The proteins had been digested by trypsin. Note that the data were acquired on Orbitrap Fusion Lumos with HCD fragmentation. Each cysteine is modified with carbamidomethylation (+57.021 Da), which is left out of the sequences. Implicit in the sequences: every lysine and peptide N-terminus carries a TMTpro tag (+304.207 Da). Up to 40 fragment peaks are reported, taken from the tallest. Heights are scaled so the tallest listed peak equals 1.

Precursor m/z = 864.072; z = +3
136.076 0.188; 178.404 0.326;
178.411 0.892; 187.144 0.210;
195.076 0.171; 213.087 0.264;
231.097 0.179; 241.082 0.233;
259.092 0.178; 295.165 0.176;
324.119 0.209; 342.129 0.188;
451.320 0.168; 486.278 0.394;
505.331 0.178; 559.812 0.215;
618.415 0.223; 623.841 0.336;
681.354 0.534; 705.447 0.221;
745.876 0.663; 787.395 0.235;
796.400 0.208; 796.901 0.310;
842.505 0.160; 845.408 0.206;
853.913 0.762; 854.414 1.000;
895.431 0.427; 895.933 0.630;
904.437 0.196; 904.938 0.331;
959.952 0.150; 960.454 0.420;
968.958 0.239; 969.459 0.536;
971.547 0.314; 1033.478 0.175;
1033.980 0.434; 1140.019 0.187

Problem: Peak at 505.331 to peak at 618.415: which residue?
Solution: gap=113.084; residue=leucine or isoleucine (L/I); residue mass=113.084

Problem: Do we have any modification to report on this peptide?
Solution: The answer is no.

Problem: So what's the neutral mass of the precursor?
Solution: 2589.194 Da, where the mass equals 3 times (m/z − 1.00728).

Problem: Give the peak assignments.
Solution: 136.08 -> imm(Y), 213.09 -> int ET-H2O, 231.10 -> int ET, 241.08 -> int EE-H2O, 259.09 -> int EE, 295.17 -> y2+, 486.28 -> b6++, 505.33 -> b2+, 559.81 -> b7++, 618.42 -> b3+, 623.84 -> b8++, 681.35 -> b9++, 705.45 -> b4+, 745.88 -> b10++, 787.40 -> b11-H2O++, 796.40 -> b11++, 796.90 -> b11++ 13C, 842.51 -> b5+, 845.41 -> b12-NH3++, 853.91 -> b12++, 854.41 -> b12++ 13C, 895.43 -> b13-H2O++, 895.93 -> b13-H2O++ 13C, 904.44 -> b13++, 904.94 -> b13++ 13C, 959.95 -> b14-H2O++, 960.45 -> b14-NH3++, 968.96 -> b14++, 969.46 -> b14++ 13C, 971.55 -> b6+, 1033.48 -> b15++, 1140.02 -> b17-NH3++

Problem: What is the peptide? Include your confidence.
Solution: SLLSHEFQDETDTEEETLY
Assignment confidence: very high, 99%
Next best: none

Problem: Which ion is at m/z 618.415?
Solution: The peak at m/z 618.415 is the ion b3+, which here means the first 3 residues (SLL), charge 1+.